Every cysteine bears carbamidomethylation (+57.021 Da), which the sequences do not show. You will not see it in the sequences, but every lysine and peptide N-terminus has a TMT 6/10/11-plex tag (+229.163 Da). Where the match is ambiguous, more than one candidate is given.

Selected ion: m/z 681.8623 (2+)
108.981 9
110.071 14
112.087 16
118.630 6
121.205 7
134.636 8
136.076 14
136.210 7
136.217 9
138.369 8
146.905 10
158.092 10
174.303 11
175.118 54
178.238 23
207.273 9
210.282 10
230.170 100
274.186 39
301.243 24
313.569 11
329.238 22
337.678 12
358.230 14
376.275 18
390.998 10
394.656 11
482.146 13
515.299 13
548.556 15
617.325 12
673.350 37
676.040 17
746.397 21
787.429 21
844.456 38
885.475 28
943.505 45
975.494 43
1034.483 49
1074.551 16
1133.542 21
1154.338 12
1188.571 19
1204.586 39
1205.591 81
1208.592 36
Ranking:
1) VCQGIGMVNR | 0.99
Elemental formula: C53[13C]4H100N17[15N]O16S2
Intensity explained: 43%
Bond coverage: 7 of 9
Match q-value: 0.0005
Taxon: Felis catus
Order not fixed by the main ion series: C2-Q3, G4-I5
Labelled peaks: 175.118: y1, 746.397: y7, 1034.483: y9, 329.238: b1, 617.325: b3, 787.429: b5, 844.456: b6, 975.494: b7, 1074.551: b8, 158.092: y1-NH3, 301.243: a1, 673.350: prec-NH3^2, 112.087: Imm-R-NH3, 230.170: tag ion

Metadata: Source species: Felis catus. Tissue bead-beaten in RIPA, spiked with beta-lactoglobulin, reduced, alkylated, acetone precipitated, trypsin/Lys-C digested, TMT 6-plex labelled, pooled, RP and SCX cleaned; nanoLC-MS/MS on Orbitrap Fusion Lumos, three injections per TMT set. Sample conditions: material: kidney medulla. Cleaved with trypsin. Instrument used: Orbitrap Fusion Lumos.